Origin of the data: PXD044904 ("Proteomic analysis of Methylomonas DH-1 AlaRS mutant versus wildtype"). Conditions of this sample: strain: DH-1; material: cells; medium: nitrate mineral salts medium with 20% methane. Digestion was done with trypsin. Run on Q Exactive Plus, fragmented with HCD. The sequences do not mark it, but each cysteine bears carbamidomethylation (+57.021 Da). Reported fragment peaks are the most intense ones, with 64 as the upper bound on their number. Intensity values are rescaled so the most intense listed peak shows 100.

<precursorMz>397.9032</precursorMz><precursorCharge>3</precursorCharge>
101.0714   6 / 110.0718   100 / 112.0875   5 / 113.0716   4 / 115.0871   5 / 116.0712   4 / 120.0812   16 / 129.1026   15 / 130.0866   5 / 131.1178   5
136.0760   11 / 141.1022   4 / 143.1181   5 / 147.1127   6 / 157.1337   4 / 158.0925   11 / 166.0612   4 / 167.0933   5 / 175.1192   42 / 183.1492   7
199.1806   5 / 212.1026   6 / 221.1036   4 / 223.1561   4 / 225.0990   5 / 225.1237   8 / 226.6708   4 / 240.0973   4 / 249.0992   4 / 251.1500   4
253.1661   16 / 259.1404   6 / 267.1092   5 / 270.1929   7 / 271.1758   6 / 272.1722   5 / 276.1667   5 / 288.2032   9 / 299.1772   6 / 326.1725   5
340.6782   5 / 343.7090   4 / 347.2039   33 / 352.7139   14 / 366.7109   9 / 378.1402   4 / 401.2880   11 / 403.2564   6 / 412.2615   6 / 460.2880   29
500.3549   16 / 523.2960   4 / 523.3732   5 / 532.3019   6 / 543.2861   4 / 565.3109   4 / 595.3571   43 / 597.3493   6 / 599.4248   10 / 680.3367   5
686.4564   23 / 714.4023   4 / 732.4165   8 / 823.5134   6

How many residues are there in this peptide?
The peptide has 10 residues.

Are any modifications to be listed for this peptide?
No, none.

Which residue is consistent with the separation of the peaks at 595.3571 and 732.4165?
A residue mass of 137.0589, that of histidine (H), matches the observed gap of 137.0594.

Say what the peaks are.
175.12: y1 | 276.17: y2 | 347.20: y3 | 460.29: y4 | 597.35: y5 | 299.18: y5++ | 270.19: b2 | 595.36: b5 | 732.42: b6 | 366.71: b6++ | 158.09: y1-NH3 | 259.14: y2-NH3 | 253.17: b2-NH3 | 714.40: b6-H2O | 223.16: int HL-CO | 251.15: int HL | 326.17: int PID | 110.07: immonium H | 112.09: immonium R-NH3

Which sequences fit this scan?
IRPIDHLATR
Confidence in the match: confident
Other candidates: nothing close

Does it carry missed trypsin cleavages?
No, none.

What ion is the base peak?
The peak at m/z 110.0718 is assigned to immonium H, which represents the immonium ion of histidine.